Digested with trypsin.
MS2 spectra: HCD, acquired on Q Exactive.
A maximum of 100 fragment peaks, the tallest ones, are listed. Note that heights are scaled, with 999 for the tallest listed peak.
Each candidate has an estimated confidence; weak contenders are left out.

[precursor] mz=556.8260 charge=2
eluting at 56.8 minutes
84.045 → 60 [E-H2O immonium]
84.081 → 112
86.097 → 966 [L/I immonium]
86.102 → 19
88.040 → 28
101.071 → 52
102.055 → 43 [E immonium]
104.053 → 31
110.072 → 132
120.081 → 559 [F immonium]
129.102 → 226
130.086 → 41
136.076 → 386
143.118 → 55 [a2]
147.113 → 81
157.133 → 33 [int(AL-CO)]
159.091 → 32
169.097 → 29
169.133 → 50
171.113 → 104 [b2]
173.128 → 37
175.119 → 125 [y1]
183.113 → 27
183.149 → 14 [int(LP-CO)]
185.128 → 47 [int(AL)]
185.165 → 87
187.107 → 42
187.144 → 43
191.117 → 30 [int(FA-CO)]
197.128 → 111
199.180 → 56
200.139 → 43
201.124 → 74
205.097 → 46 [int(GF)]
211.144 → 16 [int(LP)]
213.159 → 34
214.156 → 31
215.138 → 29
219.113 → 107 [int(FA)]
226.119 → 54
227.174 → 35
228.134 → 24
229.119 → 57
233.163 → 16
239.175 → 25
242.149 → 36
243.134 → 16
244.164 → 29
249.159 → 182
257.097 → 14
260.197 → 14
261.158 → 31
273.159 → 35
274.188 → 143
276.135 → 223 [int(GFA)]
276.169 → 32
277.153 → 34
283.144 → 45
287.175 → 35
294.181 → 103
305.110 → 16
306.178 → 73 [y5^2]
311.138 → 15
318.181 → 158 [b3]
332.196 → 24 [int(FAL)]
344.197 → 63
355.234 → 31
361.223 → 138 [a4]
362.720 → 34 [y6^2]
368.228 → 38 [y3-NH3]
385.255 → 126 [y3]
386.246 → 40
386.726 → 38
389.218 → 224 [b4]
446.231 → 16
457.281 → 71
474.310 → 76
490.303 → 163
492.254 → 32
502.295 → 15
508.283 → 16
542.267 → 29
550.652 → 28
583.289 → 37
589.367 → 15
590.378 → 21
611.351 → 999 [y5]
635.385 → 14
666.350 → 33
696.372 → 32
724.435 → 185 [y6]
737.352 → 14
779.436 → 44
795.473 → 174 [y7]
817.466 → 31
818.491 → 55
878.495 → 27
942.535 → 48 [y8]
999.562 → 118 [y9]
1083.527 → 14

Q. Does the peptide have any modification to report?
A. None to report.

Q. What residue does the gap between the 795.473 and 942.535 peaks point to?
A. The observed gap, 147.062, agrees with the residue mass of phenylalanine (F), 147.068.

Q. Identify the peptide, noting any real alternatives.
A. IGFALPEPIR
How sure: very high
Lower-ranked matches: n/a

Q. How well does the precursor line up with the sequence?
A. Error in ppm: -1.4 (calculated m/z 556.8268).

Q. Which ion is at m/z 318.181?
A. m/z 318.181 corresponds to b3, i.e. the first 3 residues (IGF), charge 1+.

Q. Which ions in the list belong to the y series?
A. y1, y3, y5, y6, y7, y8 and y9.